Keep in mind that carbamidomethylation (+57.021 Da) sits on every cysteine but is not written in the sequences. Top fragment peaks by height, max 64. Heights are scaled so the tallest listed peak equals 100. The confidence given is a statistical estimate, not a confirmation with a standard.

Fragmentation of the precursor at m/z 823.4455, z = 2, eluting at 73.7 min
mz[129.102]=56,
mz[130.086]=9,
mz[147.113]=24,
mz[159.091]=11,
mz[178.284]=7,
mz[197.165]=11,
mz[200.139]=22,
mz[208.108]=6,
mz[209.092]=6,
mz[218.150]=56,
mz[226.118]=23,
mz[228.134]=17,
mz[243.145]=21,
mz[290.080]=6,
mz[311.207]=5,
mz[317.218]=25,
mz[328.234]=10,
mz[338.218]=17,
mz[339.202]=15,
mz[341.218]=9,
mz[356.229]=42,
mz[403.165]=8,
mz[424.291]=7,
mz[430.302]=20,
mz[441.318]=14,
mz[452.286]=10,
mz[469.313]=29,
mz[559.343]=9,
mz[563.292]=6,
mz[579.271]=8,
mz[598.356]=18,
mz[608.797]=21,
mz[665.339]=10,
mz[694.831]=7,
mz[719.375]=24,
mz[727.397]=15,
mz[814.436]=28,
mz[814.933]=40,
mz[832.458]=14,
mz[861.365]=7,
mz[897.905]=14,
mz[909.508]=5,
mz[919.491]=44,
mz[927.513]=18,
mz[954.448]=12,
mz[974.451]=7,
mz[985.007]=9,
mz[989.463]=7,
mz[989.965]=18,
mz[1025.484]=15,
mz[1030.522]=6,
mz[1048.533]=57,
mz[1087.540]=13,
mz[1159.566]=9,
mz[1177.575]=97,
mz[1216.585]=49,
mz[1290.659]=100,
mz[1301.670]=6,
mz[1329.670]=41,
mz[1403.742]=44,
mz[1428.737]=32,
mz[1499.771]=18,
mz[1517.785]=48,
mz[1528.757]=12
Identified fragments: 1290.66 y(11) | 1177.58 y(10) | 1048.53 y(9) | 218.15 y(2) | 129.10 y(1)-H2O | 1216.59 b(10) | 1517.79 y(13) | 919.49 y(8) | 1403.74 y(12) | 356.23 b(3) | 1329.67 b(11) | 814.93 precursor-NH3++ | 1428.74 b(12) | 469.31 b(4) | 814.44 b(7) | 317.22 y(3) | 719.38 y(6) | 147.11 y(1) | 226.12 b(2)-NH3 | 200.14 y(2)-H2O | 608.80 b(10)++ | 243.15 b(2) | 430.30 y(4) | 1499.77 b(13) | 598.36 b(5) | 927.51 b(8) | 338.22 b(3)-H2O | 228.13 internal NI | 727.40 b(6) | 339.20 b(3)-NH3 | 832.46 y(7) | 441.32 a(4) | 1087.54 b(9) | 452.29 b(4)-NH3 | 328.23 a(3) | 665.34 b(11)++ | 559.34 y(5) | 341.22 internal NIL | 1159.57 y(10)-H2O | 130.09 y(1)-NH3 | 403.17 internal LCE | 1301.67 a(11) | 1030.52 y(9)-H2O | 290.08 internal CE | 909.51 b(8)-H2O
Candidates, best first:
1) KNILEESLCELVAK [secure, 99%]
PTMs: only the fixed ones
Mass error: +0.5 ppm
Intensity explained: 87%
Protein match: DNA-dependent protein kinase catalytic subunit (PRKDC, P78527)
Order not shown by the fragments: none

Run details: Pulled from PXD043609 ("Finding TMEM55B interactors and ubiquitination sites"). The sample under study is from Homo sapiens. Enzymatic digestion was performed using trypsin. Acquisition: HCD on Orbitrap Fusion Lumos.